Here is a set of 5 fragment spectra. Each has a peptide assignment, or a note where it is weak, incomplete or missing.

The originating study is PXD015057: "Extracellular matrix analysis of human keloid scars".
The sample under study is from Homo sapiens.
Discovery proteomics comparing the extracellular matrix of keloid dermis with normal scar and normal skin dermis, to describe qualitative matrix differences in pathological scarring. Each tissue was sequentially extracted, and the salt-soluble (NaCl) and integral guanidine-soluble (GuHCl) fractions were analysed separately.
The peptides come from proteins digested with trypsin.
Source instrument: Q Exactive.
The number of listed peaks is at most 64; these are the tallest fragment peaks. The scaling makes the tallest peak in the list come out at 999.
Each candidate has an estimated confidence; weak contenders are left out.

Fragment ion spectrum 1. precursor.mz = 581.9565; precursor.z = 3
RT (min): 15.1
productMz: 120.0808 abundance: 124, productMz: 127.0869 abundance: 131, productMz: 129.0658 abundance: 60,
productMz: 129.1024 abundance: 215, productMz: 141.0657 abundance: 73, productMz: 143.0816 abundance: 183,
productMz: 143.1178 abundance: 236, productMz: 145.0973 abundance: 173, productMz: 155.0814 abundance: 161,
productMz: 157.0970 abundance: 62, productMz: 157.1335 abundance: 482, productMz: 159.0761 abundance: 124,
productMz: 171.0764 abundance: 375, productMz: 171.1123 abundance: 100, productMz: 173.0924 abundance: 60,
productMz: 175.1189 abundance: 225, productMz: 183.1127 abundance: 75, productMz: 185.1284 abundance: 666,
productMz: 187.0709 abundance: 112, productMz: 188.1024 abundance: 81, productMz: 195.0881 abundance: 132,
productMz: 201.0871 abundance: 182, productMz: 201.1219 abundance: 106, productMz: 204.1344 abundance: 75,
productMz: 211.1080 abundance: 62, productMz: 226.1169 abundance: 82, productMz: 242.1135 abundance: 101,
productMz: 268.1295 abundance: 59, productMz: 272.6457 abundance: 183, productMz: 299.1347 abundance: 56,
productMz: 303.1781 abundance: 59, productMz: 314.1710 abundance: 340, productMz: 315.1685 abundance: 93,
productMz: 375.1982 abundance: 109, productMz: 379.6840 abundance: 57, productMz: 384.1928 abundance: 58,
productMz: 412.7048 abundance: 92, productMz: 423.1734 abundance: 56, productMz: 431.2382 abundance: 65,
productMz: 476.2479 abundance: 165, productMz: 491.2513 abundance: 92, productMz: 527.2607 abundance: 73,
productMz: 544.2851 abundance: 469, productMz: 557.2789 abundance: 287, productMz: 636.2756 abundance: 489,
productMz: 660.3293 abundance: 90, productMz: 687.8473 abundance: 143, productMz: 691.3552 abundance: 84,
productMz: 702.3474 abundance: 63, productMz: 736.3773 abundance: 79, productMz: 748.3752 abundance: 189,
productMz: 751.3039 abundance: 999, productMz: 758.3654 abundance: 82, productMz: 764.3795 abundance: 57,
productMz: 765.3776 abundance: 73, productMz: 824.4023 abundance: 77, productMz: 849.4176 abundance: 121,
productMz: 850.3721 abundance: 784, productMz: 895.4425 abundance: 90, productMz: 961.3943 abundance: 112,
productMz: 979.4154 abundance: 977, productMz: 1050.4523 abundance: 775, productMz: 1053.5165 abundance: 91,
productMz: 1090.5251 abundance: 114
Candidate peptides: {"GARGSAGPP[Oxidation]GATGFP[Oxidation]GAAGR": "fair"}
Measured neutral mass: 1742.848 Da
Annotation:
productMz: 120.0808 abundance: 124 assignment: imm(F), productMz: 127.0869 abundance: 131 assignment: n/a, productMz: 129.0658 abundance: 60 assignment: b2,
productMz: 129.1024 abundance: 215 assignment: n/a, productMz: 141.0657 abundance: 73 assignment: n/a, productMz: 143.0816 abundance: 183 assignment: n/a,
productMz: 143.1178 abundance: 236 assignment: n/a, productMz: 145.0973 abundance: 173 assignment: n/a, productMz: 155.0814 abundance: 161 assignment: n/a,
productMz: 157.0970 abundance: 62 assignment: n/a, productMz: 157.1335 abundance: 482 assignment: n/a, productMz: 159.0761 abundance: 124 assignment: n/a,
productMz: 171.0764 abundance: 375 assignment: n/a, productMz: 171.1123 abundance: 100 assignment: n/a, productMz: 173.0924 abundance: 60 assignment: n/a,
productMz: 175.1189 abundance: 225 assignment: y1, productMz: 183.1127 abundance: 75 assignment: n/a, productMz: 185.1284 abundance: 666 assignment: n/a,
productMz: 187.0709 abundance: 112 assignment: n/a, productMz: 188.1024 abundance: 81 assignment: n/a, productMz: 195.0881 abundance: 132 assignment: n/a,
productMz: 201.0871 abundance: 182 assignment: n/a, productMz: 201.1219 abundance: 106 assignment: n/a, productMz: 204.1344 abundance: 75 assignment: n/a,
productMz: 211.1080 abundance: 62 assignment: n/a, productMz: 226.1169 abundance: 82 assignment: internal-AGP, productMz: 242.1135 abundance: 101 assignment: internal-P[Oxidation]GA,
productMz: 268.1295 abundance: 59 assignment: internal-GPP[Oxidation], productMz: 272.6457 abundance: 183 assignment: y6++, productMz: 299.1347 abundance: 56 assignment: n/a,
productMz: 303.1781 abundance: 59 assignment: y3, productMz: 314.1710 abundance: 340 assignment: n/a, productMz: 315.1685 abundance: 93 assignment: n/a,
productMz: 375.1982 abundance: 109 assignment: n/a, productMz: 379.6840 abundance: 57 assignment: n/a, productMz: 384.1928 abundance: 58 assignment: b9++,
productMz: 412.7048 abundance: 92 assignment: b10++, productMz: 423.1734 abundance: 56 assignment: n/a, productMz: 431.2382 abundance: 65 assignment: y5,
productMz: 476.2479 abundance: 165 assignment: n/a, productMz: 491.2513 abundance: 92 assignment: n/a, productMz: 527.2607 abundance: 73 assignment: b13++,
productMz: 544.2851 abundance: 469 assignment: y6, productMz: 557.2789 abundance: 287 assignment: b7, productMz: 636.2756 abundance: 489 assignment: n/a,
productMz: 660.3293 abundance: 90 assignment: n/a, productMz: 687.8473 abundance: 143 assignment: n/a, productMz: 691.3552 abundance: 84 assignment: y7,
productMz: 702.3474 abundance: 63 assignment: n/a, productMz: 736.3773 abundance: 79 assignment: n/a, productMz: 748.3752 abundance: 189 assignment: y8,
productMz: 751.3039 abundance: 999 assignment: n/a, productMz: 758.3654 abundance: 82 assignment: n/a, productMz: 764.3795 abundance: 57 assignment: n/a,
productMz: 765.3776 abundance: 73 assignment: n/a, productMz: 824.4023 abundance: 77 assignment: b10, productMz: 849.4176 abundance: 121 assignment: y9,
productMz: 850.3721 abundance: 784 assignment: n/a, productMz: 895.4425 abundance: 90 assignment: b11, productMz: 961.3943 abundance: 112 assignment: n/a,
productMz: 979.4154 abundance: 977 assignment: n/a, productMz: 1050.4523 abundance: 775 assignment: n/a, productMz: 1053.5165 abundance: 91 assignment: b13,
productMz: 1090.5251 abundance: 114 assignment: y12

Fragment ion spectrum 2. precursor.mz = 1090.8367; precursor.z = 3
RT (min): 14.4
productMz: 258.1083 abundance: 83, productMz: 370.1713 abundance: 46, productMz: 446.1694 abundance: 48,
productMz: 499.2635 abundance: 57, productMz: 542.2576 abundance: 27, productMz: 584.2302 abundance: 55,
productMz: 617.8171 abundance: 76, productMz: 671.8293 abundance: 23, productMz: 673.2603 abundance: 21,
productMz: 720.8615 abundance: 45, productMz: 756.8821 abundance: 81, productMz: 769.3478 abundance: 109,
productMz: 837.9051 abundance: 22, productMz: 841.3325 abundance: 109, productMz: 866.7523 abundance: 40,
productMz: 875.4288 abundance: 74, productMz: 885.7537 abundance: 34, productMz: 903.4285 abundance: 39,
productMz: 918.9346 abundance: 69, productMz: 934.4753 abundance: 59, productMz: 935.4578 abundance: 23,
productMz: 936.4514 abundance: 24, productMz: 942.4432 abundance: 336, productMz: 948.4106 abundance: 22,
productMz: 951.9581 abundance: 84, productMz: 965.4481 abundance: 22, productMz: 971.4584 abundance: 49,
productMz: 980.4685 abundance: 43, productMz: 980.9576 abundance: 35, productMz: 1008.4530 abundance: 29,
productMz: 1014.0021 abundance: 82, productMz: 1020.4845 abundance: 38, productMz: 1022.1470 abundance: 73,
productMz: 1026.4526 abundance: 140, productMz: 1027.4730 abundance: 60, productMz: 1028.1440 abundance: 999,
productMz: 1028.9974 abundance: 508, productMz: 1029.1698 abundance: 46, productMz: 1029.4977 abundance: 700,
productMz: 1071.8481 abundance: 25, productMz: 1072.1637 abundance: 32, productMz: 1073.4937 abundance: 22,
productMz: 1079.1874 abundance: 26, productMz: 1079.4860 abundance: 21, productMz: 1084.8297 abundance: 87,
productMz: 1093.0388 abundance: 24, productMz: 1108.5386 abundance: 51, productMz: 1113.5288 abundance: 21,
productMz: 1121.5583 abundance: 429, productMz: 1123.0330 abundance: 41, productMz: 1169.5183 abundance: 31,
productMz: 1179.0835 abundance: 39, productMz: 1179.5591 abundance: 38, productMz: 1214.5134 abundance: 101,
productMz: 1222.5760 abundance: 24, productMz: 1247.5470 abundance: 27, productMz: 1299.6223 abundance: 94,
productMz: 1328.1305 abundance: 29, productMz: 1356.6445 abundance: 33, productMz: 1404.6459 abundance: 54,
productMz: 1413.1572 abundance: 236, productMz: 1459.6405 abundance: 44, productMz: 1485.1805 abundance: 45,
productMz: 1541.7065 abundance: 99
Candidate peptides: {"GMP[Oxidation]GSP[Oxidation]GGPGSDGKPGPP[Oxidation]GSQGESGRPGPP[Oxidation]GPSGPR": "speculative", "GMP[Oxidation]GSP[Oxidation]GGPGSDGKPGPP[Oxidation]GSQGESGRP[Oxidation]GPPGPSGPR": "speculative"}
Measured neutral mass: 3269.488 Da
Annotation, taking the likeliest candidate:
productMz: 258.1083 abundance: 83 assignment: internal-P[Oxidation]GS, productMz: 370.1713 abundance: 46 assignment: n/a, productMz: 446.1694 abundance: 48 assignment: b5,
productMz: 499.2635 abundance: 57 assignment: n/a, productMz: 542.2576 abundance: 27 assignment: internal-PGSDGK, productMz: 584.2302 abundance: 55 assignment: n/a,
productMz: 617.8171 abundance: 76 assignment: y13++, productMz: 671.8293 abundance: 23 assignment: n/a, productMz: 673.2603 abundance: 21 assignment: b8,
productMz: 720.8615 abundance: 45 assignment: n/a, productMz: 756.8821 abundance: 81 assignment: n/a, productMz: 769.3478 abundance: 109 assignment: n/a,
productMz: 837.9051 abundance: 22 assignment: y18-H2O++, productMz: 841.3325 abundance: 109 assignment: n/a, productMz: 866.7523 abundance: 40 assignment: n/a,
productMz: 875.4288 abundance: 74 assignment: n/a, productMz: 885.7537 abundance: 34 assignment: n/a, productMz: 903.4285 abundance: 39 assignment: y19++,
productMz: 918.9346 abundance: 69 assignment: n/a, productMz: 934.4753 abundance: 59 assignment: y10, productMz: 935.4578 abundance: 23 assignment: n/a,
productMz: 936.4514 abundance: 24 assignment: n/a, productMz: 942.4432 abundance: 336 assignment: n/a, productMz: 948.4106 abundance: 22 assignment: n/a,
productMz: 951.9581 abundance: 84 assignment: y20++, productMz: 965.4481 abundance: 22 assignment: n/a, productMz: 971.4584 abundance: 49 assignment: y21-H2O++,
productMz: 980.4685 abundance: 43 assignment: y21++, productMz: 980.9576 abundance: 35 assignment: n/a, productMz: 1008.4530 abundance: 29 assignment: n/a,
productMz: 1014.0021 abundance: 82 assignment: n/a, productMz: 1020.4845 abundance: 38 assignment: y22-NH3++, productMz: 1022.1470 abundance: 73 assignment: n/a,
productMz: 1026.4526 abundance: 140 assignment: n/a, productMz: 1027.4730 abundance: 60 assignment: n/a, productMz: 1028.1440 abundance: 999 assignment: y34+++,
productMz: 1028.9974 abundance: 508 assignment: y22++, productMz: 1029.1698 abundance: 46 assignment: n/a, productMz: 1029.4977 abundance: 700 assignment: y22++ isotope,
productMz: 1071.8481 abundance: 25 assignment: n/a, productMz: 1072.1637 abundance: 32 assignment: n/a, productMz: 1073.4937 abundance: 22 assignment: n/a,
productMz: 1079.1874 abundance: 26 assignment: n/a, productMz: 1079.4860 abundance: 21 assignment: n/a, productMz: 1084.8297 abundance: 87 assignment: prec-H2O+++,
productMz: 1093.0388 abundance: 24 assignment: y23++, productMz: 1108.5386 abundance: 51 assignment: n/a, productMz: 1113.5288 abundance: 21 assignment: n/a,
productMz: 1121.5583 abundance: 429 assignment: y24++, productMz: 1123.0330 abundance: 41 assignment: n/a, productMz: 1169.5183 abundance: 31 assignment: n/a,
productMz: 1179.0835 abundance: 39 assignment: y25++, productMz: 1179.5591 abundance: 38 assignment: n/a, productMz: 1214.5134 abundance: 101 assignment: b14,
productMz: 1222.5760 abundance: 24 assignment: y26++, productMz: 1247.5470 abundance: 27 assignment: n/a, productMz: 1299.6223 abundance: 94 assignment: y28++,
productMz: 1328.1305 abundance: 29 assignment: y29++, productMz: 1356.6445 abundance: 33 assignment: y30++, productMz: 1404.6459 abundance: 54 assignment: y31-NH3++,
productMz: 1413.1572 abundance: 236 assignment: y31++, productMz: 1459.6405 abundance: 44 assignment: n/a, productMz: 1485.1805 abundance: 45 assignment: y33++,
productMz: 1541.7065 abundance: 99 assignment: y34++

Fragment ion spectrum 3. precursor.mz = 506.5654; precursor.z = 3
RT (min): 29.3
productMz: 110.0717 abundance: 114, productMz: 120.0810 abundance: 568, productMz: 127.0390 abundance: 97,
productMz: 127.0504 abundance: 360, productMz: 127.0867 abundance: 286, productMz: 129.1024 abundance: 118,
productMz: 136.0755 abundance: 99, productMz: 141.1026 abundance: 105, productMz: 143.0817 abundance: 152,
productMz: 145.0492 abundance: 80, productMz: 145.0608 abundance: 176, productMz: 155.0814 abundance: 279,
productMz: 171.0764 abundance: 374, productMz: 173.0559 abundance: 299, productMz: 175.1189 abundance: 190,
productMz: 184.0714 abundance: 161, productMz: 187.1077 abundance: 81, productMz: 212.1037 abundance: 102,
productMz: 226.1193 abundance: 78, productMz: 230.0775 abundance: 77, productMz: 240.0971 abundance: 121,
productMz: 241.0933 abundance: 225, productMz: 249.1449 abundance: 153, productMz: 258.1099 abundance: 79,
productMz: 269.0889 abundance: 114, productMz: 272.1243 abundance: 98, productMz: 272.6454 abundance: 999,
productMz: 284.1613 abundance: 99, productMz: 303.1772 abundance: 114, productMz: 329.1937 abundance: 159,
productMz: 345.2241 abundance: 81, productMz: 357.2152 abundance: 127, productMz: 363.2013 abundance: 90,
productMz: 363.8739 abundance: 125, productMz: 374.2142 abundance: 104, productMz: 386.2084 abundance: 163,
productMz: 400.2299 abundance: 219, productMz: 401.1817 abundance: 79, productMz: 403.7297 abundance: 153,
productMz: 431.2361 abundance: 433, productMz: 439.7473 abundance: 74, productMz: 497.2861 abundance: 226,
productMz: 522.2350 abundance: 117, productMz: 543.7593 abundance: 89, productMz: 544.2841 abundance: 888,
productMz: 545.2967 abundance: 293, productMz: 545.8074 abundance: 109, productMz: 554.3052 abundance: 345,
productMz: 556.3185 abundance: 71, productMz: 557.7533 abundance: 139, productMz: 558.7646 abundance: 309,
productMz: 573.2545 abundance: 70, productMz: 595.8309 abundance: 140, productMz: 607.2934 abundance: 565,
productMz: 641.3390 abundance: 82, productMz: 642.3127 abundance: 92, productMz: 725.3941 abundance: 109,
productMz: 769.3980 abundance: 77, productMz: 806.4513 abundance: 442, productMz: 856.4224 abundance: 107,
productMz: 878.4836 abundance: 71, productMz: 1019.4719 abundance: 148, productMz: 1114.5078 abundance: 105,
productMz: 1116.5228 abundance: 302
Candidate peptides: {"GDGGPPGMTGFP[Oxidation]GAAGR": "tentative"}
Measured neutral mass: 1516.674 Da
Annotation:
productMz: 110.0717 abundance: 114 assignment: n/a, productMz: 120.0810 abundance: 568 assignment: imm(F), productMz: 127.0390 abundance: 97 assignment: n/a,
productMz: 127.0504 abundance: 360 assignment: n/a, productMz: 127.0867 abundance: 286 assignment: internal-GP-CO, productMz: 129.1024 abundance: 118 assignment: n/a,
productMz: 136.0755 abundance: 99 assignment: n/a, productMz: 141.1026 abundance: 105 assignment: n/a, productMz: 143.0817 abundance: 152 assignment: internal-AA,
productMz: 145.0492 abundance: 80 assignment: n/a, productMz: 145.0608 abundance: 176 assignment: a2, productMz: 155.0814 abundance: 279 assignment: internal-GP,
productMz: 171.0764 abundance: 374 assignment: internal-P[Oxidation]G, productMz: 173.0559 abundance: 299 assignment: b2, productMz: 175.1189 abundance: 190 assignment: y1,
productMz: 184.0714 abundance: 161 assignment: n/a, productMz: 187.1077 abundance: 81 assignment: n/a, productMz: 212.1037 abundance: 102 assignment: internal-GGP,
productMz: 226.1193 abundance: 78 assignment: n/a, productMz: 230.0775 abundance: 77 assignment: b3, productMz: 240.0971 abundance: 121 assignment: n/a,
productMz: 241.0933 abundance: 225 assignment: n/a, productMz: 249.1449 abundance: 153 assignment: n/a, productMz: 258.1099 abundance: 79 assignment: n/a,
productMz: 269.0889 abundance: 114 assignment: b4-H2O, productMz: 272.1243 abundance: 98 assignment: n/a, productMz: 272.6454 abundance: 999 assignment: y6++,
productMz: 284.1613 abundance: 99 assignment: n/a, productMz: 303.1772 abundance: 114 assignment: y3, productMz: 329.1937 abundance: 159 assignment: n/a,
productMz: 345.2241 abundance: 81 assignment: n/a, productMz: 357.2152 abundance: 127 assignment: n/a, productMz: 363.2013 abundance: 90 assignment: n/a,
productMz: 363.8739 abundance: 125 assignment: n/a, productMz: 374.2142 abundance: 104 assignment: y4, productMz: 386.2084 abundance: 163 assignment: n/a,
productMz: 400.2299 abundance: 219 assignment: n/a, productMz: 401.1817 abundance: 79 assignment: n/a, productMz: 403.7297 abundance: 153 assignment: n/a,
productMz: 431.2361 abundance: 433 assignment: y5, productMz: 439.7473 abundance: 74 assignment: n/a, productMz: 497.2861 abundance: 226 assignment: n/a,
productMz: 522.2350 abundance: 117 assignment: n/a, productMz: 543.7593 abundance: 89 assignment: n/a, productMz: 544.2841 abundance: 888 assignment: y6,
productMz: 545.2967 abundance: 293 assignment: n/a, productMz: 545.8074 abundance: 109 assignment: n/a, productMz: 554.3052 abundance: 345 assignment: n/a,
productMz: 556.3185 abundance: 71 assignment: n/a, productMz: 557.7533 abundance: 139 assignment: n/a, productMz: 558.7646 abundance: 309 assignment: y12-H2O++,
productMz: 573.2545 abundance: 70 assignment: n/a, productMz: 595.8309 abundance: 140 assignment: n/a, productMz: 607.2934 abundance: 565 assignment: y13-H2O++,
productMz: 641.3390 abundance: 82 assignment: n/a, productMz: 642.3127 abundance: 92 assignment: n/a, productMz: 725.3941 abundance: 109 assignment: n/a,
productMz: 769.3980 abundance: 77 assignment: n/a, productMz: 806.4513 abundance: 442 assignment: n/a, productMz: 856.4224 abundance: 107 assignment: n/a,
productMz: 878.4836 abundance: 71 assignment: n/a, productMz: 1019.4719 abundance: 148 assignment: y11-H2O, productMz: 1114.5078 abundance: 105 assignment: n/a,
productMz: 1116.5228 abundance: 302 assignment: y12-H2O

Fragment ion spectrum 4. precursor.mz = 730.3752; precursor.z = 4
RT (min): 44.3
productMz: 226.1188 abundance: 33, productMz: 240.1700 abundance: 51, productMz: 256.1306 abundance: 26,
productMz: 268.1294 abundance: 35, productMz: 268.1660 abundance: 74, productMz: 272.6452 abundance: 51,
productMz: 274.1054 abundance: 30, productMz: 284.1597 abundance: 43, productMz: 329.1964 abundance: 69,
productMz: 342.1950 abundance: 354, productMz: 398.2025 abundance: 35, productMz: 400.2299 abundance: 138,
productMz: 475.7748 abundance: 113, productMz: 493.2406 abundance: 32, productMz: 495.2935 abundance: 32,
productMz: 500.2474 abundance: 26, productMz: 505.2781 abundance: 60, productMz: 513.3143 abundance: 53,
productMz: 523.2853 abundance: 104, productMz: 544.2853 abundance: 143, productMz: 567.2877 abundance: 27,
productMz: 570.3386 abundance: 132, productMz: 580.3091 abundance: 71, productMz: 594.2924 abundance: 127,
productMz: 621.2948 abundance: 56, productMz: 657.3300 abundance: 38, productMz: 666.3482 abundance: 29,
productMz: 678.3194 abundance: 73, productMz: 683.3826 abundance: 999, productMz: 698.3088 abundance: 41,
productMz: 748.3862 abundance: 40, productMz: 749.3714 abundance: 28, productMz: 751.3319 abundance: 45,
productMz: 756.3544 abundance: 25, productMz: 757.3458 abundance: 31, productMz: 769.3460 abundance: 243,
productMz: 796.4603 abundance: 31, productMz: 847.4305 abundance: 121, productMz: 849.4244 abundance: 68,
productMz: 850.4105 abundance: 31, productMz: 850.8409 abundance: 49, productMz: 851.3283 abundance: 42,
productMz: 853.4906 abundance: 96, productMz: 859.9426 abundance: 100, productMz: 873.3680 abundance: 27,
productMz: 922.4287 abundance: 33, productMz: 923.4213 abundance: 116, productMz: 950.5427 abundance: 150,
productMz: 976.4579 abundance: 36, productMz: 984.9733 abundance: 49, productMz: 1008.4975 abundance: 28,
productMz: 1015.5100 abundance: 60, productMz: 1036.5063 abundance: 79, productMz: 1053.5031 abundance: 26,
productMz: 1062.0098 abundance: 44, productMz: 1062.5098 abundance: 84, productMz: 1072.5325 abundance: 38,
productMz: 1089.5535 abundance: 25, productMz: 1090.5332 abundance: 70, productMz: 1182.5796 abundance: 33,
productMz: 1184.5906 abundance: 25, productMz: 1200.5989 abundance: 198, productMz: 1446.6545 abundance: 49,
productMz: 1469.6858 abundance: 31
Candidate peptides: {"GPTGPIGPP[Oxidation]GPAGQPGDKGEGGAPGLP[Oxidation]GIAGPR": "fair"}
Measured neutral mass: 2917.472 Da
Annotation:
productMz: 226.1188 abundance: 33 assignment: internal-QP, productMz: 240.1700 abundance: 51 assignment: n/a, productMz: 256.1306 abundance: 26 assignment: b3,
productMz: 268.1294 abundance: 35 assignment: internal-GPP[Oxidation], productMz: 268.1660 abundance: 74 assignment: internal-GPI, productMz: 272.6452 abundance: 51 assignment: n/a,
productMz: 274.1054 abundance: 30 assignment: n/a, productMz: 284.1597 abundance: 43 assignment: internal-GLP[Oxidation], productMz: 329.1964 abundance: 69 assignment: y3,
productMz: 342.1950 abundance: 354 assignment: y7++, productMz: 398.2025 abundance: 35 assignment: internal-PGDK, productMz: 400.2299 abundance: 138 assignment: y4,
productMz: 475.7748 abundance: 113 assignment: y10++, productMz: 493.2406 abundance: 32 assignment: internal-PP[Oxidation]GPAG, productMz: 495.2935 abundance: 32 assignment: a6,
productMz: 500.2474 abundance: 26 assignment: n/a, productMz: 505.2781 abundance: 60 assignment: b6-H2O, productMz: 513.3143 abundance: 53 assignment: y5,
productMz: 523.2853 abundance: 104 assignment: b6, productMz: 544.2853 abundance: 143 assignment: n/a, productMz: 567.2877 abundance: 27 assignment: n/a,
productMz: 570.3386 abundance: 132 assignment: y6, productMz: 580.3091 abundance: 71 assignment: b7, productMz: 594.2924 abundance: 127 assignment: n/a,
productMz: 621.2948 abundance: 56 assignment: n/a, productMz: 657.3300 abundance: 38 assignment: n/a, productMz: 666.3482 abundance: 29 assignment: n/a,
productMz: 678.3194 abundance: 73 assignment: n/a, productMz: 683.3826 abundance: 999 assignment: y7, productMz: 698.3088 abundance: 41 assignment: n/a,
productMz: 748.3862 abundance: 40 assignment: n/a, productMz: 749.3714 abundance: 28 assignment: n/a, productMz: 751.3319 abundance: 45 assignment: n/a,
productMz: 756.3544 abundance: 25 assignment: n/a, productMz: 757.3458 abundance: 31 assignment: n/a, productMz: 769.3460 abundance: 243 assignment: n/a,
productMz: 796.4603 abundance: 31 assignment: y8, productMz: 847.4305 abundance: 121 assignment: b10, productMz: 849.4244 abundance: 68 assignment: n/a,
productMz: 850.4105 abundance: 31 assignment: n/a, productMz: 850.8409 abundance: 49 assignment: n/a, productMz: 851.3283 abundance: 42 assignment: n/a,
productMz: 853.4906 abundance: 96 assignment: y9, productMz: 859.9426 abundance: 100 assignment: y19++, productMz: 873.3680 abundance: 27 assignment: n/a,
productMz: 922.4287 abundance: 33 assignment: n/a, productMz: 923.4213 abundance: 116 assignment: n/a, productMz: 950.5427 abundance: 150 assignment: y10,
productMz: 976.4579 abundance: 36 assignment: b23-NH3++, productMz: 984.9733 abundance: 49 assignment: b23++, productMz: 1008.4975 abundance: 28 assignment: n/a,
productMz: 1015.5100 abundance: 60 assignment: b12, productMz: 1036.5063 abundance: 79 assignment: n/a, productMz: 1053.5031 abundance: 26 assignment: b25-NH3++,
productMz: 1062.0098 abundance: 44 assignment: b25++, productMz: 1062.5098 abundance: 84 assignment: b25++ isotope, productMz: 1072.5325 abundance: 38 assignment: b13,
productMz: 1089.5535 abundance: 25 assignment: n/a, productMz: 1090.5332 abundance: 70 assignment: n/a, productMz: 1182.5796 abundance: 33 assignment: b14-H2O,
productMz: 1184.5906 abundance: 25 assignment: n/a, productMz: 1200.5989 abundance: 198 assignment: b14, productMz: 1446.6545 abundance: 49 assignment: n/a,
productMz: 1469.6858 abundance: 31 assignment: n/a

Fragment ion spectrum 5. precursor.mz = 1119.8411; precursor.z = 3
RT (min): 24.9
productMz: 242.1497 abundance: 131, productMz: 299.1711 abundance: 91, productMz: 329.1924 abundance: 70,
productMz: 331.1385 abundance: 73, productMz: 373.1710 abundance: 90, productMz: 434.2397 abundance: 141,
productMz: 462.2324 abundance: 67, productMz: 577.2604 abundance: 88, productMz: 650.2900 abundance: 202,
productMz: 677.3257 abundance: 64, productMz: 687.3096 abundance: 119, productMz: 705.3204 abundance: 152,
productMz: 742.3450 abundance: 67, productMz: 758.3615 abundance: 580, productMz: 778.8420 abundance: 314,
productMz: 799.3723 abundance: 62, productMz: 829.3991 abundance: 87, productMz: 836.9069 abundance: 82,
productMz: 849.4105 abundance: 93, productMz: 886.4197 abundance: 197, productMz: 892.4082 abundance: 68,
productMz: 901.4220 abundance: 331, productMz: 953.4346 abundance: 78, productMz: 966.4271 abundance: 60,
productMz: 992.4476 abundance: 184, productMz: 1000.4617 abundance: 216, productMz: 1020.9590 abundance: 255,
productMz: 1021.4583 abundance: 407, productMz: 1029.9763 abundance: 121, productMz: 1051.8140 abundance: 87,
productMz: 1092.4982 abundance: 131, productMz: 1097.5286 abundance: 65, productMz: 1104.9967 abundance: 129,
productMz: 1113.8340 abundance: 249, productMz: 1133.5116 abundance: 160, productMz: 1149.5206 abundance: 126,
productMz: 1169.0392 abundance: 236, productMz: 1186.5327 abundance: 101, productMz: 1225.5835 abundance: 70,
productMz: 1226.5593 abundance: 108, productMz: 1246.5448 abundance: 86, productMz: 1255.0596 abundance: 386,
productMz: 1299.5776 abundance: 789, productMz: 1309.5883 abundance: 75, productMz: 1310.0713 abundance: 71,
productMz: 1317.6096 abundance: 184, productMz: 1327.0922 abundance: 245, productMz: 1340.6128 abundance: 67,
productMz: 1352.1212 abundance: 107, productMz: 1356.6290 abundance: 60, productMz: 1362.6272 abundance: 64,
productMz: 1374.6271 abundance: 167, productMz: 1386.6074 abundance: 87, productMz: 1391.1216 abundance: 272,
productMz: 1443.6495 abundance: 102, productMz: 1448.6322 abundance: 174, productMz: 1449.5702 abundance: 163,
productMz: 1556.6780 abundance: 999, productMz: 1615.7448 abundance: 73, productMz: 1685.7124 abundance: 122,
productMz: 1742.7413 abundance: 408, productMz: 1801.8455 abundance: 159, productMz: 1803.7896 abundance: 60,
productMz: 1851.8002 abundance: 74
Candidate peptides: none found
Measured neutral mass: 3356.501 Da